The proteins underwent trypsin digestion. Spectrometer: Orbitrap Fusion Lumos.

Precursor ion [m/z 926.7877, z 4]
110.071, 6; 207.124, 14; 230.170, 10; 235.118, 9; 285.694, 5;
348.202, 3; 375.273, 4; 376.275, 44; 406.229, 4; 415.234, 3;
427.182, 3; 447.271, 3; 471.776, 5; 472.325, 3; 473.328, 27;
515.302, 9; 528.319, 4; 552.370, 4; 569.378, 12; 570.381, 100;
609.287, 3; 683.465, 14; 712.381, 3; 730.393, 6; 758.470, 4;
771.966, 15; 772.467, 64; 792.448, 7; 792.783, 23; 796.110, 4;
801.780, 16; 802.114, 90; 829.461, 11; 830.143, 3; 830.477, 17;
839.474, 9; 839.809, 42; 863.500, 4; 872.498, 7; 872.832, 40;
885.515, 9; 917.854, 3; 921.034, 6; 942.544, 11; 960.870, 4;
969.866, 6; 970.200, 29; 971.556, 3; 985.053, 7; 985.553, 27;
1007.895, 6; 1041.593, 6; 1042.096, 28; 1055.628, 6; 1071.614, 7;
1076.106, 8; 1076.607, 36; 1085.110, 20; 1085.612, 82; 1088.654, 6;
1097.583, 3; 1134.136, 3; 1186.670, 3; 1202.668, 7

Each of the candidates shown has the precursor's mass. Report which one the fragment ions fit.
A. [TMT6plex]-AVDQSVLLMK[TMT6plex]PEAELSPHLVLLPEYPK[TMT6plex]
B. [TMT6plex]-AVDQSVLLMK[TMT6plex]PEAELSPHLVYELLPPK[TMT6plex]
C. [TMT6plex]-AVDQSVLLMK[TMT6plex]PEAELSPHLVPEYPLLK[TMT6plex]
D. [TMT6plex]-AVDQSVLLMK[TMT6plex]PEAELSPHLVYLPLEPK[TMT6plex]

B. Ion types: b and y; matched: 20 for A, 25 for B, 19 for C and 20 for D.

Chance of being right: 0.99
Fragment assignments: 570.381 y3; 802.114 b18^3+; 1085.612 b16^2+; 772.467 b10^2+; 376.275 y1; 839.809 b19^3+; 872.832 b20^3+; 1076.607 b16-H2O^2+; 970.200 b22^3+; 1042.096 b15^2+; 985.553 b14^2+; 473.328 y2; 683.465 y4; 207.124 PH-CO internal; 829.461 b6; 942.544 b7; 230.170 tag ion; 235.118 PH internal; 885.515 b12^2+; 515.302 b3; 1202.668 b18^2+; 921.034 b13^2+; 1055.628 b8; 1088.654 y7; 110.071 immonium H; 730.393 b5; 1007.895 b23^3+; 285.694 y3^2+; 552.370 y3-H2O; 348.202 PHL internal; 427.182 PEAE internal; 712.381 b5-H2O; 1134.136 b17^2+; 1186.670 b9; 447.271 PHLV internal